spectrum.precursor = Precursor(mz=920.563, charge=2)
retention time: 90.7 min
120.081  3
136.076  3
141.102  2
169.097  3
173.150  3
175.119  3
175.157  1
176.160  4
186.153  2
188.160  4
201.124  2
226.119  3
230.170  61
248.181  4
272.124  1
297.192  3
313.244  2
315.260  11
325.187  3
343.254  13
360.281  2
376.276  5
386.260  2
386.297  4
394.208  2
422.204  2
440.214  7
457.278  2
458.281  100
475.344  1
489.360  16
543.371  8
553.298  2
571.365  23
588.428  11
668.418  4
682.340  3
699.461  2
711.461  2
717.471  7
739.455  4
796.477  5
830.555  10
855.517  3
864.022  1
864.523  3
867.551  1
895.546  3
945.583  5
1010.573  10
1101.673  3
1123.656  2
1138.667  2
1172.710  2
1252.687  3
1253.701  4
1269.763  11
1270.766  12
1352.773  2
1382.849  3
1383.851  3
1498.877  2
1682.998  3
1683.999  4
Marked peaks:
141.102,int(PA-CO)
169.097,int(PA)
226.119,int(PAG)
230.170,cleaved tag
272.124,int(GVD)
315.260,a1
325.187,int(PAGV)
343.254,b1
440.214,int(PAGVD)
458.281,b2
489.360,y2
543.371,a3
553.298,int(PAGVDI)
571.365,b3
588.428,y3
668.418,b4
699.461,y4-H2O
711.461,a5
717.471,y4
739.455,b5
796.477,b6
830.555,y5
867.551,a7
895.546,b7
945.583,y6
1010.573,b8
1101.673,y8
1123.656,b9
1172.710,y9
1269.763,y10
1270.766,y10 isotope
1382.849,y11
1383.851,y11 isotope
Suggested sequence: [+229.1629]-LDLPAGVDIEVK[+229.1629]L
Posterior probability: 99%
PTMs: a TMT 6/10/11-plex tag on the N-terminus and a TMT 6/10/11-plex tag on K12
Molecular formula: C79[13C]8H148N16[15N]2O24
Calculated monoisotopic mass: 1839.1123 Da
Explained intensity: 81%
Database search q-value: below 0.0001
Protein match: Small ribosomal subunit protein uS10 (rpsJ, Q31PV6)
Location: 93-105
Measured neutral mass: 1839.111 Da

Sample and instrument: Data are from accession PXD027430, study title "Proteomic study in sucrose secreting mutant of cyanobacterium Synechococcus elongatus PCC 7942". The specimen is from Synechococcus elongatus PCC 7942 = FACHB-805. Experimental condition: strain: PCC 7942. Digested with trypsin. Instrument for these spectra: Q Exactive HF.